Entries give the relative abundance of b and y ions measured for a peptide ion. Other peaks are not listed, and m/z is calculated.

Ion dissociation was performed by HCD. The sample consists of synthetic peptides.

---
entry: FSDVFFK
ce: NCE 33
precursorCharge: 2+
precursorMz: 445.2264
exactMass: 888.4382
masses: [147.113, 235.108, 294.181, 350.135, 441.250, 449.203, 540.318, 596.271, 655.345, 742.377]
heights: [609, 170, 969, 120, 599, 210, 340, 60, 490, 999]
ann: ["y(1)", "b(2)", "y(2)", "b(3)", "y(3)", "b(4)", "y(4)", "b(5)", "y(5)", "y(6)"]

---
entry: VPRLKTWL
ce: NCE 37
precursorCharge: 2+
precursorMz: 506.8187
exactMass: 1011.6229
masses: [132.102, 197.128, 318.181, 348.232, 353.230, 441.271, 457.285, 466.314, 594.409, 660.408, 695.456, 816.509, 881.536, 913.562]
heights: [192, 77, 269, 192, 327, 211, 250, 96, 999, 96, 423, 115, 77, 749]
ann: ["y(1)", "b(2)", "y(2)", "b(6)++", "b(3)", "b(7)++", "y(7)++", "b(4)", "b(5)", "y(5)", "b(6)", "y(6)", "b(7)", "y(7)"]

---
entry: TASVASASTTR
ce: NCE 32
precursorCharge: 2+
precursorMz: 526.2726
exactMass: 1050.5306
masses: [173.092, 260.124, 464.246, 517.262, 535.283, 622.315, 675.331, 693.353, 792.421, 879.453]
heights: [320, 190, 110, 50, 190, 549, 50, 999, 240, 569]
ann: ["b(2)", "b(3)", "y(4)", "b(6)", "y(5)", "y(6)", "b(8)", "y(7)", "y(8)", "y(9)"]

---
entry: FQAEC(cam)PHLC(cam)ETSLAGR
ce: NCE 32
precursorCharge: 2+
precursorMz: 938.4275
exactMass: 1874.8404
masses: [175.119, 232.140, 276.134, 303.178, 347.171, 476.214, 503.294, 572.282, 604.341, 620.809, 636.245, 700.824, 733.384, 765.345, 800.864, 870.356, 893.415, 983.440, 1006.499, 1143.557, 1240.610, 1400.641, 1529.683, 1600.721]
heights: [141, 71, 670, 106, 282, 176, 82, 259, 176, 247, 106, 118, 129, 59, 176, 82, 517, 82, 411, 176, 999, 188, 141, 153]
ann: ["y(1)", "y(2)", "b(2)", "y(3)", "b(3)", "b(4)", "y(5)", "y(10)++", "y(6)", "y(11)++", "b(5)", "y(12)++", "y(7)", "y(13)++", "y(14)++", "b(7)", "y(8)", "b(8)", "y(9)", "y(10)", "y(11)", "y(12)", "y(13)", "y(14)"]

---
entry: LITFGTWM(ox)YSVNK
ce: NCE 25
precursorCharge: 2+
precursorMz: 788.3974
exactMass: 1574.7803
masses: [147.113, 227.175, 261.156, 328.223, 360.224, 447.256, 472.221, 475.292, 522.745, 532.313, 551.255, 610.320, 624.790, 633.361, 675.313, 731.855, 757.355, 819.440, 943.434, 966.475, 1044.482, 1101.503, 1129.539, 1216.571, 1248.572, 1349.620, 1462.703]
heights: [70, 679, 250, 390, 90, 180, 20, 40, 20, 40, 60, 190, 230, 30, 649, 50, 180, 10, 330, 30, 250, 999, 30, 10, 440, 959, 20]
ann: ["y(1)", "b(2)", "y(2)", "b(3)", "y(3)", "y(4)", "y(7)++", "b(4)", "y(8)++", "b(5)", "y(9)++", "y(5)", "y(10)++", "b(6)", "y(11)++", "y(12)++", "y(6)", "b(7)", "y(7)", "b(8)", "y(8)", "y(9)", "b(9)", "b(10)", "y(10)", "y(11)", "y(12)"]

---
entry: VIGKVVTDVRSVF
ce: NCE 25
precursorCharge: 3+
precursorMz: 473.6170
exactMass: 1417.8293
masses: [166.086, 213.160, 398.276, 497.345, 508.288, 534.332, 575.335, 577.848, 596.413, 603.846, 607.356, 627.382, 660.388, 722.383, 812.488, 823.431, 922.499, 1021.568]
heights: [110, 160, 20, 20, 30, 10, 20, 50, 10, 999, 70, 90, 260, 50, 10, 80, 60, 40]
ann: ["y(1)", "b(2)", "b(4)", "b(5)", "y(4)", "b(10)++", "y(10)++", "b(11)++", "b(6)", "y(11)++", "y(5)", "b(12)++", "y(12)++", "y(6)", "b(8)", "y(7)", "y(8)", "y(9)"]

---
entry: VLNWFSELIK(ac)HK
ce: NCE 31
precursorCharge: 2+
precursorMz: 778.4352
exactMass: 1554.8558
masses: [147.113, 213.160, 284.172, 327.203, 454.277, 513.282, 522.298, 567.361, 615.338, 660.350, 672.359, 680.445, 728.901, 809.488, 876.425, 896.520, 989.509, 1043.588, 1102.593, 1229.668, 1343.711]
heights: [60, 350, 260, 539, 370, 100, 40, 190, 190, 40, 440, 170, 170, 140, 10, 859, 30, 999, 10, 400, 300]
ann: ["y(1)", "b(2)", "y(2)", "b(3)", "y(3)", "b(4)", "y(8)++", "y(4)", "y(9)++", "b(5)", "y(10)++", "y(5)", "y(11)++", "y(6)", "b(7)", "y(7)", "b(8)", "y(8)", "b(9)", "y(9)", "y(10)"]

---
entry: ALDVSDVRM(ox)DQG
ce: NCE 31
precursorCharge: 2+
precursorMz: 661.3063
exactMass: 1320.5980
masses: [185.128, 204.098, 300.155, 399.224, 462.198, 486.256, 511.732, 601.283, 622.261, 721.330, 836.357, 856.452, 923.389, 1003.488, 1022.457, 1118.515, 1137.484]
heights: [380, 30, 999, 90, 20, 30, 20, 20, 150, 250, 190, 20, 659, 10, 160, 30, 350]
ann: ["b(2)", "y(2)", "b(3)", "b(4)", "y(8)++", "b(5)", "y(9)++", "b(6)", "y(5)", "y(6)", "y(7)", "b(8)", "y(8)", "b(9)", "y(9)", "b(10)", "y(10)"]

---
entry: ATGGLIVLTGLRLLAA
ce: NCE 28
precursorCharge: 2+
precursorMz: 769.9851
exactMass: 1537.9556
masses: [161.092, 173.092, 230.114, 274.176, 287.135, 387.260, 400.219, 513.303, 543.361, 576.859, 612.372, 633.401, 655.432, 656.445, 689.943, 713.467, 725.456, 814.515, 826.503, 883.525, 927.599, 996.609, 1026.667, 1139.751, 1152.710, 1252.835, 1265.794, 1309.857, 1366.878, 1378.878]
heights: [220, 90, 10, 50, 200, 40, 689, 480, 170, 410, 350, 240, 20, 110, 70, 589, 210, 689, 60, 20, 819, 20, 999, 509, 90, 40, 110, 20, 60, 40]
ann: ["y(2)", "b(2)", "b(3)", "y(3)", "b(4)", "y(4)", "b(5)", "b(6)", "y(5)", "b(12)++", "b(7)", "b(13)++", "y(13)++", "y(6)", "b(14)++", "y(7)", "b(8)", "y(8)", "b(9)", "b(10)", "y(9)", "b(11)", "y(10)", "y(11)", "b(12)", "y(12)", "b(13)", "y(13)", "y(14)", "b(14)"]